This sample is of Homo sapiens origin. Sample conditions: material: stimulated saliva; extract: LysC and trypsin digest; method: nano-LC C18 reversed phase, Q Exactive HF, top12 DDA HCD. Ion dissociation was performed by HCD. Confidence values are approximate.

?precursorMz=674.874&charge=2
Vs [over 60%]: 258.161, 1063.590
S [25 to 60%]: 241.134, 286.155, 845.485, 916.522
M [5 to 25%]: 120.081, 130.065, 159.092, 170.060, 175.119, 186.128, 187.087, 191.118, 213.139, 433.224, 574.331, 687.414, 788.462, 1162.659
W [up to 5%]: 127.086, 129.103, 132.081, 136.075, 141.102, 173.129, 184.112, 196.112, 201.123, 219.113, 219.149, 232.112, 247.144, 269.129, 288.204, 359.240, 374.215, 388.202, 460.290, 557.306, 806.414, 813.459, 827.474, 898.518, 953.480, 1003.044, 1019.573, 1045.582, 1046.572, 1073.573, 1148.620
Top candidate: WVFAGTLNTALR - confident
PTMs: none | Cleavages seen: 11 of 11 | Protein: Protein-glutamine gamma-glutamyltransferase E (TGM3, Q08188) | Organism: Homo sapiens | Observed mass: 1347.733 Da | Residues the ladder does not order: none
Labelled peaks: 175.119 is y1; 288.204 is y2; 359.240 is y3; 460.290 is y4; 574.331 is y5; 687.414 is y6; 788.462 is y7; 845.485 is y8; 916.522 is y9; 1063.590 is y10; 1162.659 is y11; 286.155 is b2; 433.224 is b3; 557.306 is y5-NH3; 827.474 is y8-H2O; 898.518 is y9-H2O; 1045.582 is y10-H2O; 1046.572 is y10-NH3; 258.161 is a2; 191.118 is internal-FA-CO; 219.113 is internal-FA; 219.149 is internal-VF-CO; 247.144 is internal-VF; 120.081 is Imm-F; 159.092 is Imm-W